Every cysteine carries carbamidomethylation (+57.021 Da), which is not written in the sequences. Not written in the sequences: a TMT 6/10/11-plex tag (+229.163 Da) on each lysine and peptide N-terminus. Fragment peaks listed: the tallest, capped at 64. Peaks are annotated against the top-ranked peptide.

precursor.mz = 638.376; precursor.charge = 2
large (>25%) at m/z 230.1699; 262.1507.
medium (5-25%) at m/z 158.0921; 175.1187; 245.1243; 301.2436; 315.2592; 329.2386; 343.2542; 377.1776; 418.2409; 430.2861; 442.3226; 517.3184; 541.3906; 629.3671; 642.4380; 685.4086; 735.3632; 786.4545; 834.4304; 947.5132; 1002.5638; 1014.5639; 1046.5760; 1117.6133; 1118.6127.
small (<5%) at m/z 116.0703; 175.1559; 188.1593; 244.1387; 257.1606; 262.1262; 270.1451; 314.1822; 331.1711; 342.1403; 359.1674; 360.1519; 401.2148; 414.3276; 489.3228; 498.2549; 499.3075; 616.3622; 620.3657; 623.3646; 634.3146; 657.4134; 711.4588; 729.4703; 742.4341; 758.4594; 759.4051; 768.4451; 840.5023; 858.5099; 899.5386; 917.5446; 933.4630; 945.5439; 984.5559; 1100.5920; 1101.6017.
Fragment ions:
| m/z | ion |
|---|---|
| 158.0921 | y1-NH3+ |
| 175.1187 | y1+ |
| 230.1699 | cleaved tag |
| 257.1606 | y2-NH3+ |
| 301.2436 | a1+ |
| 314.1822 | y3-NH3+ |
| 329.2386 | b1+ |
| 401.2148 | y4-NH3+ |
| 414.3276 | a2+ |
| 418.2409 | y4+ |
| 442.3226 | b2+ |
| 541.3906 | b3+ |
| 629.3671 | p-H2O++ |
| 634.3146 | y6+ |
| 642.4380 | b4+ |
| 711.4588 | b5-H2O+ |
| 729.4703 | b5+ |
| 735.3632 | y7+ |
| 834.4304 | y8+ |
| 840.5023 | b6-H2O+ |
| 858.5099 | b6+ |
| 917.5446 | a7+ |
| 945.5439 | b7+ |
| 947.5132 | y9+ |
| 984.5559 | b8-H2O+ |
| 1002.5638 | b8+ |
Shortlist:
1. VIVTSESGVR	secure
PTMs: only the fixed ones | Calculated monoisotopic mass: 1274.7397 Da | Bonds covered: 9 of 9 | Protein's organism: Mus musculus

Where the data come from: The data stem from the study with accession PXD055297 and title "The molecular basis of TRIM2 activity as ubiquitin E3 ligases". Species listed for the study: Homo sapiens and Mus musculus. Digestion: trypsin. Fragmented by HCD.